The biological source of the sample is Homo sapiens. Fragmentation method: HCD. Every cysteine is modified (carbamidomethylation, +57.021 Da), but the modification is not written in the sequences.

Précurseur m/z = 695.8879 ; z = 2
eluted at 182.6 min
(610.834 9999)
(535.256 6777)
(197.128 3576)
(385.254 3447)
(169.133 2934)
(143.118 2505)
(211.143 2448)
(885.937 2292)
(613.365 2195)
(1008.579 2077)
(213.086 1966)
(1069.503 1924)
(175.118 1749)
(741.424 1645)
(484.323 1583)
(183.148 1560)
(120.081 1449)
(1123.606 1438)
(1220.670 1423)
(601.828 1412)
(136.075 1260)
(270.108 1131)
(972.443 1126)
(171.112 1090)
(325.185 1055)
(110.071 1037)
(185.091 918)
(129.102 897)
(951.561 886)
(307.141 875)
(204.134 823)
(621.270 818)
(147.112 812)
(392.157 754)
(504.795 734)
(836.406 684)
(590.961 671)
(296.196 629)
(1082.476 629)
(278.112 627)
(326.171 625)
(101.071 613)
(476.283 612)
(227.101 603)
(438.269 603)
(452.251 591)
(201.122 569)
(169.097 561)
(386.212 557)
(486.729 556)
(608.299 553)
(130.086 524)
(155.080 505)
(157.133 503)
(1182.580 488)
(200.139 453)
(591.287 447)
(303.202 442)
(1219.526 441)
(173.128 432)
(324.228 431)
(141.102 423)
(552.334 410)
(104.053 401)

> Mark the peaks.
y11^2 at 610.834; y3 at 385.254; a2 at 143.118; y5 at 613.365; y9 at 1008.579; y1 at 175.118; y6 at 741.424; y4 at 484.323; y10 at 1123.606; y11 at 1220.670; y11-H2O^2 at 601.828; int PDG at 270.108; b2 at 171.112; y8 at 951.561; y9^2 at 504.795; int EVP at 326.171; imm. Q at 101.071; y8^2 at 476.283; int PDGPLQ at 608.299

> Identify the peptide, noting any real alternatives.
AVPDGPLQEVPLR, probability 0.99

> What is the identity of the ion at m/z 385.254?
Assignment for m/z 385.254: y3, i.e. the last 3 residues (PLR), charge 1+.

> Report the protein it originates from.
Small subunit processome component 20 homolog (UTP20, O75691), residues 710 to 722.

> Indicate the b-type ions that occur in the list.
b2.